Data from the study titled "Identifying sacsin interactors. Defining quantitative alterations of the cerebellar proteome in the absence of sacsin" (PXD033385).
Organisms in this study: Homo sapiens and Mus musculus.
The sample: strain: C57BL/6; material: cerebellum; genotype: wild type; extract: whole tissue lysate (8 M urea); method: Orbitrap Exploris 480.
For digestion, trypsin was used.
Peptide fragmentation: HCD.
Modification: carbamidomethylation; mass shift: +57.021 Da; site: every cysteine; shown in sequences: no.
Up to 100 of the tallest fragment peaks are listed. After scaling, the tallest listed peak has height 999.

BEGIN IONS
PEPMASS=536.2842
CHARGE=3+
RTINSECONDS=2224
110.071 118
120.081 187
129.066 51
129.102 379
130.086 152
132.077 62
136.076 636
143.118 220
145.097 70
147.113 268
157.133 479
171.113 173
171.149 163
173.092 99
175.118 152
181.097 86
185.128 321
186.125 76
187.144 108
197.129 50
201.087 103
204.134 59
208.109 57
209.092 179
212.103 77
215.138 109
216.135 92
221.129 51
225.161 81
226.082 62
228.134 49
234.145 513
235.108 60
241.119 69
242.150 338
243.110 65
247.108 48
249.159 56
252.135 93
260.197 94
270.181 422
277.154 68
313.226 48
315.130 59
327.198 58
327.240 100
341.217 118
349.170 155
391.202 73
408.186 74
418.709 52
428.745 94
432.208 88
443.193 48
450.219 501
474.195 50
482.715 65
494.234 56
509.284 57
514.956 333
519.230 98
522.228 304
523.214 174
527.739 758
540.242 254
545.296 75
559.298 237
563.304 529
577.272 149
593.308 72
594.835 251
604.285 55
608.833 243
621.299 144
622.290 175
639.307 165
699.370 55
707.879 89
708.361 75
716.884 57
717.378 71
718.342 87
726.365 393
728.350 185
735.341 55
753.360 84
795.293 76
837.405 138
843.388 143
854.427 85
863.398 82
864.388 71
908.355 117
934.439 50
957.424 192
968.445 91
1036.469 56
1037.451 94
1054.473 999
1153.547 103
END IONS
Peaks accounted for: [(147.113, "y1+ +K"), (260.197, "y2+ +L"), (728.350, "y6+"), (957.424, "y8+ +ND"), (1054.473, "y9+ +P"), (527.739, "y9++"), (1153.547, "y10+ +V"), (577.272, "y10++"), (185.128, "b2+ +LA"), (242.150, "b3+ +G"), (129.102, "y1-H2O+"), (130.086, "y1-NH3+"), (1036.469, "y9-H2O+"), (1037.451, "y9-NH3+"), (519.230, "y9-NH3++"), (157.133, "a2+"), (270.181, "int(GIV)"), (341.217, "int(AGIV)"), (110.071, "imm. H")]
ID: LAGIVVPNDGNCHLK, 0.99
Elemental formula: C69H115N21O21S; Matched intensity: 34%; Bond coverage: 8 of 14; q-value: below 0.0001; Observed mass: 1605.831 Da; Stretches of unproven order: L1-A2, I4-V5, N8-D9, G10-H13